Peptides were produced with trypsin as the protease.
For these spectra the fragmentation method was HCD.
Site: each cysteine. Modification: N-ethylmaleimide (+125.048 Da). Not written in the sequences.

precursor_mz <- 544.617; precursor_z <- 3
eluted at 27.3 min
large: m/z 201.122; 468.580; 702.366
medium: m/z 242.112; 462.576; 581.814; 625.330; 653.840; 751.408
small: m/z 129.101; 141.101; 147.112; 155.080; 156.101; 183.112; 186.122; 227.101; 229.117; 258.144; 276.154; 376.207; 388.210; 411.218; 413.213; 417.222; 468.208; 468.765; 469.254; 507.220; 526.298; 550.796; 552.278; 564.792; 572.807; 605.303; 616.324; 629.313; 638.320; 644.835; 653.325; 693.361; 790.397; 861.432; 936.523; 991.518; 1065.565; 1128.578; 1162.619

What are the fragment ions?
| m/z | ion |
|---|---|
| 147.112 | y1 |
| 276.154 | y2 |
| 413.213 | y3 |
| 526.298 | y4 |
| 751.408 | y6 |
| 376.207 | y6(2+) |
| 936.523 | y8 |
| 468.765 | y8(2+) |
| 1065.565 | y9 |
| 1162.619 | y10 |
| 581.814 | y10(2+) |
| 625.330 | y11(2+) |
| 653.840 | y12(2+) |
| 702.366 | y13(2+) |
| 468.580 | y13(3+) |
| 229.117 | b2 |
| 129.101 | y1-18 |
| 258.144 | y2-18 |
| 572.807 | y10-18(2+) |
| 616.324 | y11-18(2+) |
| 644.835 | y12-18(2+) |
| 693.361 | y13-18(2+) |
| 201.122 | a2 |
| 155.080 | internal-PG |
| 186.122 | internal-GK |
| 227.101 | internal-PE |
| 242.112 | internal-PGS |
| 468.208 | internal-PGSPE |
| 605.303 | internal-PQIHE |

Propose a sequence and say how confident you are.
DIPGSPEGKPQIHEK (0.99)